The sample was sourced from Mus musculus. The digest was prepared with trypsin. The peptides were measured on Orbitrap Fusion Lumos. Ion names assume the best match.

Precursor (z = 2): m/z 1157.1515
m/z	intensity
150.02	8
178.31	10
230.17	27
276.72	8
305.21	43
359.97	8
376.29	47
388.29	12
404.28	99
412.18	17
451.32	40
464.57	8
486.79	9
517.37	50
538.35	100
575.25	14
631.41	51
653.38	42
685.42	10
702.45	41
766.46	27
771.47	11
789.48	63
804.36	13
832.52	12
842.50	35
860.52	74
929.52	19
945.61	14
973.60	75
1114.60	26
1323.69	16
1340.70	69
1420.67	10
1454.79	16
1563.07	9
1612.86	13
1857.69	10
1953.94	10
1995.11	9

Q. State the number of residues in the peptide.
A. 16 amino acid residues.

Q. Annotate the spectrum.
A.
- y1, 451.32
- y2, 538.35
- y3, 653.38
- y4, 766.46
- y5, 929.52
- y7, 1114.60
- y9, 1340.70
- b1, 404.28
- b2, 517.37
- b3, 631.41
- b4, 702.45
- b5, 789.48
- b6, 860.52
- b7, 973.60
- b4-NH3, 685.42
- b5-H2O, 771.47
- b6-H2O, 842.50
- a1, 376.29
- a6, 832.52
- a7, 945.61
- int. PEGQ, 412.18
- int. PEGQY, 575.25
- tag ion, 305.21

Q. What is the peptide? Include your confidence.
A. (+304.21)-VLNASAIPEGQYIDSK(+304.21)
Est. probability: 99%

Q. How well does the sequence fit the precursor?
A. Calculation gives m/z 1157.1509, hence an error of +0.5 ppm.